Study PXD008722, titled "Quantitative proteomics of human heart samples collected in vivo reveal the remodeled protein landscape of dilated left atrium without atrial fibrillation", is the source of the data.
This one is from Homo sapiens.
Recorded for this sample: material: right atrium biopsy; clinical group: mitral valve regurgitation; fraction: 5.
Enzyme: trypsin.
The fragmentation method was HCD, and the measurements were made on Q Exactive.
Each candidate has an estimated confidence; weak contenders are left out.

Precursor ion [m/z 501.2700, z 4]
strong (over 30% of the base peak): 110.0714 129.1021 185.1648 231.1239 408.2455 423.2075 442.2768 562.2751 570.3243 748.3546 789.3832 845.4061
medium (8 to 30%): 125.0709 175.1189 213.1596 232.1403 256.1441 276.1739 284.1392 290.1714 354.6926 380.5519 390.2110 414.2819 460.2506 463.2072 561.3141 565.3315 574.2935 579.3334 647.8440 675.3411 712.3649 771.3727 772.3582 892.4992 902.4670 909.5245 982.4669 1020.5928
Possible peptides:
#1 RITAHEALKHPWVC[Carbamidomethyl]QR (99%)
Chemical formula: C88H140N30O22S
Monoisotopic mass: 2001.0479 Da
Precursor mass error: +1.5 ppm
Backbone bonds with an ion: 11 of 15
Protein match: Calcium/calmodulin-dependent protein kinase type II subunit beta (CAMK2B, Q13554)
Residues: 260-275
Species: Homo sapiens
Order taken from the database: R1-A4, C14-Q15
Assignments:
110.0714	immonium H
175.1189	y1
256.1441	PW-CO internal
284.1392	PW internal
290.1714	b5++
354.6926	b6++
390.2110	b7++
414.2819	a4
423.2075	y6++
442.2768	b4
463.2072	y3
562.2751	y4
570.3243	b10-H2O++
579.3334	b5
647.8440	y10++
712.3649	y11++
748.3546	y5
845.4061	y6
892.4992	b8
982.4669	y7
1020.5928	b9